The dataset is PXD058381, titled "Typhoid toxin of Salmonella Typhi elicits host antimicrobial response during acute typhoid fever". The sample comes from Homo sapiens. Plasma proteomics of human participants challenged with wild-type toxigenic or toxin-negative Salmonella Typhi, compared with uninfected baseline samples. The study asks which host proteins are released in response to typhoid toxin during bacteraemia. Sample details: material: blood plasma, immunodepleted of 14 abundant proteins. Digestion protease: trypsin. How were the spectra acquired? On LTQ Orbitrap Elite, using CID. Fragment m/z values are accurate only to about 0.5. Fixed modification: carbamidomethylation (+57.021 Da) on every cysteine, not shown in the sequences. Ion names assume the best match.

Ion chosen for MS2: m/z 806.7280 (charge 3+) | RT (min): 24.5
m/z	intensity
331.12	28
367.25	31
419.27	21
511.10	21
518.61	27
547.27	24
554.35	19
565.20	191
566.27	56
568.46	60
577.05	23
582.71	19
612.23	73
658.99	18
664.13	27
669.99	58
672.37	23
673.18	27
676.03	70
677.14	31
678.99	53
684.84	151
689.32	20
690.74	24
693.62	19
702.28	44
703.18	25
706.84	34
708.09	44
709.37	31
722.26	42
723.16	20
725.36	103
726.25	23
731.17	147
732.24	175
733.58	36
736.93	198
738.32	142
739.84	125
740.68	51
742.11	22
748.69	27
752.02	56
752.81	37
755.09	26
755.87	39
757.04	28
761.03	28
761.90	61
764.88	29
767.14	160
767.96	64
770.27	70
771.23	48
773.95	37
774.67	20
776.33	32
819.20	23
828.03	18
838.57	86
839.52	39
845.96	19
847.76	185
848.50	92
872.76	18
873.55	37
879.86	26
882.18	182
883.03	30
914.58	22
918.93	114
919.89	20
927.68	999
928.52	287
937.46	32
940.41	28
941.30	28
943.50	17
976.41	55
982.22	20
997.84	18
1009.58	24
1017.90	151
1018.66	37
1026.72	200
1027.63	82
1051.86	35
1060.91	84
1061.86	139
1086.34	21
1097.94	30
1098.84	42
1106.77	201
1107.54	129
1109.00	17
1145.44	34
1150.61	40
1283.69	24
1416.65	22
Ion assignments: 367.25 = y3, 547.27 = y5-18, 565.20 = y5, 566.27 = y5 iso1, 568.46 = b10^2, 676.03 = b12^2, 684.84 = b18^3, 725.36 = y6, 726.25 = y6 iso1, 731.17 = b13-18^2, 738.32 = b19^3, 739.84 = b13^2, 767.14 = b20^3, 838.57 = b7, 839.52 = b7 iso1, 847.76 = b15^2, 918.93 = b16-18^2 or b16-17^2, 927.68 = b16^2, 940.41 = y8, 1026.72 = b18^2, 1106.77 = b19^2, 1283.69 = y11
Proposed peptide: KGHVLFRPTVSQQQSCPTCST
Chance of being right: 99%
Other possibilities: none found
Error: +1.7 ppm; Explained intensity: 46%; Bonds covered: 9 of 20; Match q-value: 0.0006; From protein: Inter-alpha-trypsin inhibitor heavy chain H1 (ITIH1, P19827); Species: Homo sapiens